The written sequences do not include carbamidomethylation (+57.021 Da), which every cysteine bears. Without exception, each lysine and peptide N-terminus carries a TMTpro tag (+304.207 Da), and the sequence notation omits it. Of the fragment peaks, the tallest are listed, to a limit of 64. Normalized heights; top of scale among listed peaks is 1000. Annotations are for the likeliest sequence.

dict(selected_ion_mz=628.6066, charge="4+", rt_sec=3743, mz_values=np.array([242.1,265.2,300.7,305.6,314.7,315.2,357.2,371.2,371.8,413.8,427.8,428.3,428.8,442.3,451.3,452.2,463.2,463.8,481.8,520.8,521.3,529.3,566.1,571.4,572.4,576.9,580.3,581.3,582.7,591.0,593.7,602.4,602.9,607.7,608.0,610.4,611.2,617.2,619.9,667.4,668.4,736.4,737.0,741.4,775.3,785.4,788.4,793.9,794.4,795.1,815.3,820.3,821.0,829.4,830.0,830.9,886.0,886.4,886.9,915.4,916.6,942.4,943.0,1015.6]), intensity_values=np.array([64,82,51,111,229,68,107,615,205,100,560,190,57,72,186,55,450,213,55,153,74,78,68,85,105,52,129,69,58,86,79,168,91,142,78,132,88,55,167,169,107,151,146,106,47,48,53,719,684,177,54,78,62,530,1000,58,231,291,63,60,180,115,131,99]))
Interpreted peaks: y1 +K (451.3) | y2 +E (580.3) | y6^2 (481.8) | y11^2 (736.4) | y12^2 +N(+0.98) (793.9) | y13^2 +A (829.4) | y14^2 +L (886.4) | y15^2 +I (943.0) | b1 +H (442.3) | b2 +S (529.3) | b2^2 (265.2) | b3^2 +V (314.7) | b4 +I (741.4) | b4^2 (371.2) | b5^2 +L (427.8) | b6^2 +A (463.2) | b7^2 +N(+0.98) (520.8) | b3-H2O (610.4) | y1 13C (452.2)
Possible sequences:
- HSVILAN(+0.98)GDTVHPVSVEK, 0.98
Calculated monoisotopic mass: 2510.3990 Da
Mass error: -0.7 ppm
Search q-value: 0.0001
Protein: Putative nucleotide sugar-1-phosphate transferase (KY5_7127, A0A291QL22)
Residues: 107-124
Protein's organism: Streptomyces formicae
Neutral mass: 2510.397 Da
Stretches of unproven order: G8-H12, P13-V16

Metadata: Taxon: Streptomyces formicae. Conditions of this sample: material: whole-cell biomass; medium: SFM agar; time: 5 days growth. The sample was digested using trypsin. Tandem mass spectra were obtained on Orbitrap Eclipse by means of CID fragmentation. Fragments were measured at unit resolution, so match them within 0.5 m/z.